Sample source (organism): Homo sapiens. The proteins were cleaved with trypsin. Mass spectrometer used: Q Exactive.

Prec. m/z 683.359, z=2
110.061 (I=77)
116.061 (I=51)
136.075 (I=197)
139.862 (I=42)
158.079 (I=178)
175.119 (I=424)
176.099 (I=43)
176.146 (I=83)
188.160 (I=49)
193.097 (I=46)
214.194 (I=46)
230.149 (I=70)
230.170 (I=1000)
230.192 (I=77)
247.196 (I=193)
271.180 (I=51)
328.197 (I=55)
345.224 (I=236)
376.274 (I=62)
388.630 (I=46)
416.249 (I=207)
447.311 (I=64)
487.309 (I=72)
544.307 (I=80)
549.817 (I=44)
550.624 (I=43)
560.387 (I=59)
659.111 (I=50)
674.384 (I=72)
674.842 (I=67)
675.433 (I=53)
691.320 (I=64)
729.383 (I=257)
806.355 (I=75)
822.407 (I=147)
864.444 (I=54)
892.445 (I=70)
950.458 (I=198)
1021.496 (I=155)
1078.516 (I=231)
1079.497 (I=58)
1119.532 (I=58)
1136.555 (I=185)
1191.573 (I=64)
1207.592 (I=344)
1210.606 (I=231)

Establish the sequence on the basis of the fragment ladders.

The precursor's neutral mass is 1364.703 Da, given m/z 683.359 and charge 2+.

y series, read from the C-terminus, beginning at water plus a proton (19.018):
y1 175.119: +156.101 = R
y3 345.224: +170.105 = a gap (could be A + V, or G + L/I, in either order)
y(n) 822.407: +477.183 = a gap (residues unknown)
y(n) 950.458: +128.051 = Q
Whole peptide (MH+) minus the last y ion: 415.25 = W with the terminal +229.16

The b series goes from the N-terminus, and its starting value is a proton (1.007):
b1 416.249: +415.242 = W with the terminal +229.16
b2 544.307: +128.058 = Q
b4 729.383: +185.076 = a gap (could be A + N, or G + Q, in either order)
b5 892.445: +163.062 = Y
b6 1021.496: +129.051 = E
b7 1078.516: +57.020 = G
MH+ - H2O - last b ion: 269.18 = a gap (could be L/I + R, in either order)

b 1078.516 plus y 175.119 differs from the neutral mass plus two protons by 113.08 = L/I

What the steps support is [TMT6plex]-WQ{185.076}YEGLR; they leave the rest open. Leu and Ile weigh the same, so both are written L.

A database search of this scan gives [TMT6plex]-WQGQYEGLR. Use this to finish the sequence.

The gap of 185.076 is GQ, calculated 185.080.
Its calculated mass is 1364.704 Da, and the precursor gives 1364.703.

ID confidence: very high, 99%
Identified fragments: {"136.075": "immonium Y", "175.119": "y1", "230.170": "cleaved tag", "271.180": "y2-NH3", "328.197": "y3-NH3", "345.224": "y3", "416.249": "b1", "544.307": "b2", "674.842": "parent-NH3++", "729.383": "b4", "822.407": "y7", "892.445": "b5", "950.458": "y8", "1021.496": "b6", "1078.516": "b7"}